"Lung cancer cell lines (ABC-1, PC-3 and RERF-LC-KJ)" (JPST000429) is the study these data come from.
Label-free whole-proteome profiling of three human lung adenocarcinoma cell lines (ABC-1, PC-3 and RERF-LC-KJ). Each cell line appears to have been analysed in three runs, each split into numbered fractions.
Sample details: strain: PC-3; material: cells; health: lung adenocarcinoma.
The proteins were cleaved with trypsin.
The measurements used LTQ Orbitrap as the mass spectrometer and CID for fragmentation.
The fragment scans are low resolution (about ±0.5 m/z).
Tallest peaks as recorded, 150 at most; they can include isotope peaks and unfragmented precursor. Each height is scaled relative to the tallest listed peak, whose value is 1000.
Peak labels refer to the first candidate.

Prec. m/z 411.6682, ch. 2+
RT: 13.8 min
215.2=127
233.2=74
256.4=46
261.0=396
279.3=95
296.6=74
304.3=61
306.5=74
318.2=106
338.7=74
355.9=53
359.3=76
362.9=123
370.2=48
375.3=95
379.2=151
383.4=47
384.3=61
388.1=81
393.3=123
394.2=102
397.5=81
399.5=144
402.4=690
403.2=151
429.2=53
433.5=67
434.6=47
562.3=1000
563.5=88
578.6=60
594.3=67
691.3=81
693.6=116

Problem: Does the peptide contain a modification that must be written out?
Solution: None to report.

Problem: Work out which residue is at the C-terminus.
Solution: Lysine, K.

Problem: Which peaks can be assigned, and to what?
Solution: 233.2 is a2+; 261.0 is b2+ or y2+; 318.2 is y3+; 402.4 is parent-H2O++; 429.2 is y4-H2O+; 562.3 is y5+; 563.5 is y5+ M+1; 691.3 is y6+

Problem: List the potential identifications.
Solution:
- MEDEGNK, 0.90

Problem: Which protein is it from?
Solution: Isoform 2 of Astrocytic phosphoprotein PEA-15 (PEA15, Q15121-2), residues 1 to 7.

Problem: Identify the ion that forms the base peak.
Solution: At m/z 562.3 the ion is y5+, which denotes the last 5 residues (DEGNK), charge 1+.

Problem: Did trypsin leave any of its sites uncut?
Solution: No.

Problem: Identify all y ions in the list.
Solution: y3, y5 and y6.